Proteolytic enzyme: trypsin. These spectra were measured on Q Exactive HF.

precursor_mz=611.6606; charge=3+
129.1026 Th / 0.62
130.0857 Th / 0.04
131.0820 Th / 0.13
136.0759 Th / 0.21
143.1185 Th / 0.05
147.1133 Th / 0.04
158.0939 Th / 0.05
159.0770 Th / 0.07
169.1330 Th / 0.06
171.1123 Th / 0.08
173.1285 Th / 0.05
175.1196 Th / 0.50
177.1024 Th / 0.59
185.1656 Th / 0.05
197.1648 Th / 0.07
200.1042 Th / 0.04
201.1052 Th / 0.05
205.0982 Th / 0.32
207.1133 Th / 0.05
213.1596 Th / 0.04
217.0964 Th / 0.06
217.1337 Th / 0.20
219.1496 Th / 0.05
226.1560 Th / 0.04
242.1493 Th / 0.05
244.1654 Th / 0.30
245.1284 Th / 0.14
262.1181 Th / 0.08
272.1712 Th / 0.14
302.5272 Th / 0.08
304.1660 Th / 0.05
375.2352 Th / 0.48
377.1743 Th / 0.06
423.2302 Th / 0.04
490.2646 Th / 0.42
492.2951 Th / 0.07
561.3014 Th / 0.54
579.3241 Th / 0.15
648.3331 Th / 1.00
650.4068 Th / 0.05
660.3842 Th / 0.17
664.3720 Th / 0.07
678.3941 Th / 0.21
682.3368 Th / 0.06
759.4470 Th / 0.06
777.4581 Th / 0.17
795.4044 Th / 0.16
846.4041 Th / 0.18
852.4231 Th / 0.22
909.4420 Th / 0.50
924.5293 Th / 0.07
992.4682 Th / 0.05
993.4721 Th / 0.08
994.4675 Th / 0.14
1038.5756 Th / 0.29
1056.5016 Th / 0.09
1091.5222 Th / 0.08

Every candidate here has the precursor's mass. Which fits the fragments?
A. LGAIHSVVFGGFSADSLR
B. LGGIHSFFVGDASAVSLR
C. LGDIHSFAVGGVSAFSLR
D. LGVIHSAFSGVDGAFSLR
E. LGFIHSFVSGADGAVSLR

It is A, LGAIHSVVFGGFSADSLR.

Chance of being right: 99%
Interpreted peaks:
131.0820: int(SA-CO)
143.1185: a2
158.0939: y1-NH3
159.0770: int(SA)
171.1123: b2
175.1196: y1
177.1024: int(FG-CO)
205.0982: int(FG)
242.1493: b3
262.1181: int(FGG)
304.1660: int(VFG)
375.2352: y3
490.2646: y4
492.2951: b5
561.3014: y5
579.3241: b6
648.3331: y6
660.3842: b7-H2O
678.3941: b7
759.4470: b8-H2O
777.4581: b8
795.4044: y7
852.4231: y8
909.4420: y9
924.5293: b9
1038.5756: b11
1056.5016: y10